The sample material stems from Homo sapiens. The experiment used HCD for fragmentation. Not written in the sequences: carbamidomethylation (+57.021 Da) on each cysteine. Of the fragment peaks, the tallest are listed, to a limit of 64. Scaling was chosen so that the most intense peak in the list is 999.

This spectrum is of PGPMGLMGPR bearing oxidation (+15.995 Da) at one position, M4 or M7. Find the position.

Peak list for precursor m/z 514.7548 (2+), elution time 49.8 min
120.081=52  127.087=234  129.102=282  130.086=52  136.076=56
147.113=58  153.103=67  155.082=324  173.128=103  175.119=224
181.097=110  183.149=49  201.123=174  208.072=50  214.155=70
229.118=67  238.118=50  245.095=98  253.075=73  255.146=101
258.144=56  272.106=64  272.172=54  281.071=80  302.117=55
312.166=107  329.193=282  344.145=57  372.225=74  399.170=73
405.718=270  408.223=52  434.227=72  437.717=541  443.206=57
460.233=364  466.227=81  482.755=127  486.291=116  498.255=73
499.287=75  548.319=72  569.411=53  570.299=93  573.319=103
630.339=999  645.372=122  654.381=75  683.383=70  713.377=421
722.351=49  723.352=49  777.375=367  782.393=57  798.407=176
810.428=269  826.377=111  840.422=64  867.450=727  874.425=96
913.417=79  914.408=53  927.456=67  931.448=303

M4 is the modified position, so the peptide reads PGPM[+15.9949]GLMGPR. With the modification on M4 there is a fit to y4+ at 460.233, y5+ at 573.319 and y6+ at 630.339; with it on M7 there is not.

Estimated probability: 0.99
Ion assignments: 127.087 -> a2+ | 155.082 -> b2+ | 175.119 -> y1+ | 245.095 -> int. PM[+15.9949] | 255.146 -> y2-NH3+ | 272.172 -> y2+ | 302.117 -> int. GPM[+15.9949] | 312.166 -> y3-NH3+ | 329.193 -> y3+ | 399.170 -> b4+ | 405.718 -> y8-CH4SO++ | 434.227 -> y9-CH4SO++ | 437.717 -> y8++ | 443.206 -> y4-NH3+ | 460.233 -> y4+ | 466.227 -> y9++ | 482.755 -> parent-CH4SO++ | 573.319 -> y5+ | 630.339 -> y6+ | 713.377 -> y7-CH4SO+ | 777.375 -> y7+ | 810.428 -> y8-CH4SO+ | 867.450 -> y9-CH4SO+ | 874.425 -> y8+ | 931.448 -> y9+